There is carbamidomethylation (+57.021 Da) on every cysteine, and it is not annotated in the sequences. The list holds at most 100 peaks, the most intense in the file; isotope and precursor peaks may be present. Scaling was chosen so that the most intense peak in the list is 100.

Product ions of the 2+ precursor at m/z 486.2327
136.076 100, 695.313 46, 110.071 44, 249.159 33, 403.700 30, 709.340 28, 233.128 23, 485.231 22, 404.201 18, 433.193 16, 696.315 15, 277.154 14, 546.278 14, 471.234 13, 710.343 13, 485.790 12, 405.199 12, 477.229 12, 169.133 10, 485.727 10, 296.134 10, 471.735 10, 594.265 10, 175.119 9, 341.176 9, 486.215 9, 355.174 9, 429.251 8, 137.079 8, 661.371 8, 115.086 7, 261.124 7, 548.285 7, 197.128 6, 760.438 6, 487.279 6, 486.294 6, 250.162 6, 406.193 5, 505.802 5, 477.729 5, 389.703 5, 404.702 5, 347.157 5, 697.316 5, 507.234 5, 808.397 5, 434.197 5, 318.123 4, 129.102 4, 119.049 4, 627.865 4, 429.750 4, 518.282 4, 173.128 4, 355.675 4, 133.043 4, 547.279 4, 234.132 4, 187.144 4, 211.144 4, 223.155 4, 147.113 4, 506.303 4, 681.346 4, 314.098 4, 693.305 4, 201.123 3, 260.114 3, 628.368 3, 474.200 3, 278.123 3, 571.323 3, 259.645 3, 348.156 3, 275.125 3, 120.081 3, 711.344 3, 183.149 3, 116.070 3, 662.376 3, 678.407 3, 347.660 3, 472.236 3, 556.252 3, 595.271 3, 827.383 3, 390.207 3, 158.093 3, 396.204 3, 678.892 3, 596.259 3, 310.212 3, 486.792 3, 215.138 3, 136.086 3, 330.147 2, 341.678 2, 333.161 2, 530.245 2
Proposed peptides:
1) YLTSTACR: secure, 99%
Modified residues: only the fixed ones
Calculated monoisotopic mass: 970.4542 Da
Error: -3.5 ppm
Explained intensity: 34%
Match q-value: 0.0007
Neutral mass: 970.451 Da
Residues the ladder does not order: T5-C7
Matched peaks:
133.043 immonium C(cam)
136.076 immonium Y
137.079 immonium Y isotope
158.093 y1-NH3
175.119 y1
249.159 a2
250.162 a2 isotope
277.154 b2
318.123 y2-NH3
348.156 y6^2+
477.229 prec-H2O^2+
477.729 prec-H2O^2+ isotope
507.234 y4
594.265 y5
595.271 y5 isotope
695.313 y6
696.315 y6 isotope
697.316 y6 2nd isotope
808.397 y7

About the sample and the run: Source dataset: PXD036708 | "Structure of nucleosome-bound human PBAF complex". Species of origin: Homo sapiens. Recorded for this sample: strain: Expi293F; material: purified recombinant PBAF complex bound to acetylated nucleosome; treatment: DSS cross-linking with ADP-BeF3. Protease for the digest: trypsin. Instrument: Q Exactive; fragmentation: HCD.